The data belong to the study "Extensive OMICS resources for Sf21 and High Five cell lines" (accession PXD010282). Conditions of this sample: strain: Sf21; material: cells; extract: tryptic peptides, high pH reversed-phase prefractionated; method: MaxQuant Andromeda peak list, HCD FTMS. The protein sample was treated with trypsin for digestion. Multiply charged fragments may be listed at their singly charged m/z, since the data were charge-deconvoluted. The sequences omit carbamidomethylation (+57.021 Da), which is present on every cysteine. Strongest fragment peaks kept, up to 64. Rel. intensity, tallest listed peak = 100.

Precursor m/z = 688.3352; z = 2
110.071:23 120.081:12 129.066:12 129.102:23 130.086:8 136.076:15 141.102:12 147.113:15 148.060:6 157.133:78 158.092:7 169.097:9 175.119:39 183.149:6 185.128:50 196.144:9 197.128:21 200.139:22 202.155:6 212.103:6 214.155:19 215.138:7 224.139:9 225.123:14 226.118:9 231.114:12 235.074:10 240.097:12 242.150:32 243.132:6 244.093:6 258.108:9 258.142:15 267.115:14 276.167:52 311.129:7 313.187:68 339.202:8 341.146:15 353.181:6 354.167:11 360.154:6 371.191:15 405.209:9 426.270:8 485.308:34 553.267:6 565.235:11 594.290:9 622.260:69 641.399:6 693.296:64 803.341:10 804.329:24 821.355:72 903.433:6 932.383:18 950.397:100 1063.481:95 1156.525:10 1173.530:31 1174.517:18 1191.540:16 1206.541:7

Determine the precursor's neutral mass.
It comes to 1374.656 Da, via (m/z − 1.00728) × 2.

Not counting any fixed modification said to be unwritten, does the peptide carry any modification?
No, there is none to report.

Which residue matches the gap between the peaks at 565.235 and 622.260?
Between the peaks lies a gap of 57.025, matching glycine (G), for which the residue mass is 57.021.

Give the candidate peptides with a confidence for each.
ALQLEQAGCETR
Probability: 99%

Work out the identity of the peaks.
internal AG (129.07), a2 (157.13), y1-NH3 (158.09), y1 (175.12), b2 (185.13), internal LQ-CO (214.16), internal LE-CO (215.14), internal LE-H2O (225.12), internal EQ-H2O (240.10), internal LQ (242.15), internal LE (243.13), internal EQ (258.11), y2 (276.17), b3 (313.19), internal QLE-H2O (353.18), internal QLE (371.19), y3 (405.21), b4 (426.27), y4 (565.24), y5 (622.26), y6 (693.30), y7-H2O (803.34), y7-NH3 (804.33), y7 (821.36), y8-H2O (932.38), y8 (950.40), y9 (1063.48), y10-H2O (1173.53), y10-NH3 (1174.52), y10 (1191.54)